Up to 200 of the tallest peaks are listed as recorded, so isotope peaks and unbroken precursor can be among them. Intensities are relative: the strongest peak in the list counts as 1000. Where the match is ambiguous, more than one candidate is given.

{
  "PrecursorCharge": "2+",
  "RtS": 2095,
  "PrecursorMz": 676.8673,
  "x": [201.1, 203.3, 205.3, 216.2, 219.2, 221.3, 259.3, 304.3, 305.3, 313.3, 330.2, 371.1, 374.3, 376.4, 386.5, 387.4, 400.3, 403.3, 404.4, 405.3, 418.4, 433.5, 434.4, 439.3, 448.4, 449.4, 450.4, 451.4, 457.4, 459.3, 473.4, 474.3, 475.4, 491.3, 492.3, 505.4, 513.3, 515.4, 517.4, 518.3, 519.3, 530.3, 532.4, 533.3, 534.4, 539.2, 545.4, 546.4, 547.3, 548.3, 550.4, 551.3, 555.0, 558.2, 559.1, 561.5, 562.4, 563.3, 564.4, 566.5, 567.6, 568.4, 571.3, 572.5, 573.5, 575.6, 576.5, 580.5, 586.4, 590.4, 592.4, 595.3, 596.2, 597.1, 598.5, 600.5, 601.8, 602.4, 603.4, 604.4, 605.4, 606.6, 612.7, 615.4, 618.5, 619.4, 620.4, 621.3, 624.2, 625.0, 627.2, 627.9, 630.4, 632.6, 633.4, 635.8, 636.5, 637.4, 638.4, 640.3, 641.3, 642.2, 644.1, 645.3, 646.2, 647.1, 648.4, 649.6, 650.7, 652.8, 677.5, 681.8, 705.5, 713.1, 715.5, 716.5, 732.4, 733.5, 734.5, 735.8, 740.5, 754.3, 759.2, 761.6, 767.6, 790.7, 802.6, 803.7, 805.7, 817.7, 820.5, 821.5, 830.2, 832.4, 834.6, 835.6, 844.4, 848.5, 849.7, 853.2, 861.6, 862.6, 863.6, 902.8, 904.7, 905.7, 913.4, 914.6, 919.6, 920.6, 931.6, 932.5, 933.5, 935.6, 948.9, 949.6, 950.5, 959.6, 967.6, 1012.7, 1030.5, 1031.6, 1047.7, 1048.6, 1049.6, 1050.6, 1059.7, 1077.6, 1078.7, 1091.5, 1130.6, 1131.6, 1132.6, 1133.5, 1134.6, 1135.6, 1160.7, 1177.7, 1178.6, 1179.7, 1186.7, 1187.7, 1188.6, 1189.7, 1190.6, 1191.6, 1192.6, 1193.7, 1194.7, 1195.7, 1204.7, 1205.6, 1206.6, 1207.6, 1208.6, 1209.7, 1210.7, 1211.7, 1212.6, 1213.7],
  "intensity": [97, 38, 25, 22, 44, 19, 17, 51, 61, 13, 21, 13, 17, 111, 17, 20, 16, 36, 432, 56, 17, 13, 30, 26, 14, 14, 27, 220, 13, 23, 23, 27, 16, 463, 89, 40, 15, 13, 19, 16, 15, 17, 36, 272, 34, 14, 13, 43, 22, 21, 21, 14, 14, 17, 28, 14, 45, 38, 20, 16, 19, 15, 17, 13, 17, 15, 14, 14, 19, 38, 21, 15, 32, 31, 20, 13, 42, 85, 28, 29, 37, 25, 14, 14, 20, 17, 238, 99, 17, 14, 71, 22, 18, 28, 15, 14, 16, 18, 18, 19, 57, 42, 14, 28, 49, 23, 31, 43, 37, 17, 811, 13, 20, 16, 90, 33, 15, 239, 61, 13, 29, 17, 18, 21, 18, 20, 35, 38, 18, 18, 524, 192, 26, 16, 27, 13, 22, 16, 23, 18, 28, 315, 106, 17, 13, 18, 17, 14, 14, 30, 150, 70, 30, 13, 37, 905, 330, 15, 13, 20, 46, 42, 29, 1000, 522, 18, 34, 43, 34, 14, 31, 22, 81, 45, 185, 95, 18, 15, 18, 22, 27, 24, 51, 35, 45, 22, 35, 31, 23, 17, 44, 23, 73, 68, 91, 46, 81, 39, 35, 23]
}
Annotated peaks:
y4 491.3
y7 +SLE 820.5
y8 +E 949.6
b2 +[+304.2054]-VE 533.3
b5 +SLE 862.6
b7 +SQ 1077.6
y4-H2O 473.4
y4-NH3 474.3
b3-H2O 602.4
b4-H2O 715.5
b7-H2O 1059.7
a1 376.4
a2 505.4
a3 592.4
b1 or y3 404.4
y5 or b3 620.4
y6 or b4 733.5
b6-H2O or y8-H2O 931.6
y4 13C 492.3
b2 13C 534.4
y7 13C 821.5
b5 13C 863.6
y8 13C 950.5
b7 13C 1078.7
Candidates, best first:
#1 [+304.2054]-VESLESQTR: very high
Modified residues: an iTRAQ 8-plex tag on the N-terminus; Formula: C49[13C]7H97N16[15N]O21; Monoisotopic mass: 1351.7250 Da; Precursor mass error: -3.7 ppm; Cleavages seen: 4 of 8; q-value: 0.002; Neutral mass: 1351.720 Da; Order not fixed by the main ion series: S3-E5, S6-Q7, T8-R9

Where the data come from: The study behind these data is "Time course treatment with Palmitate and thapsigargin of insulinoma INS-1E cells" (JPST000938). Taxon: Rattus rattus. Sample details: material: INS-1E insulinoma cells; strain: INS-1E. Digestion enzyme: trypsin. Spectra were recorded on LTQ Orbitrap Velos using CID fragmentation. Fragment masses are of low resolution, good to about 0.5 m/z.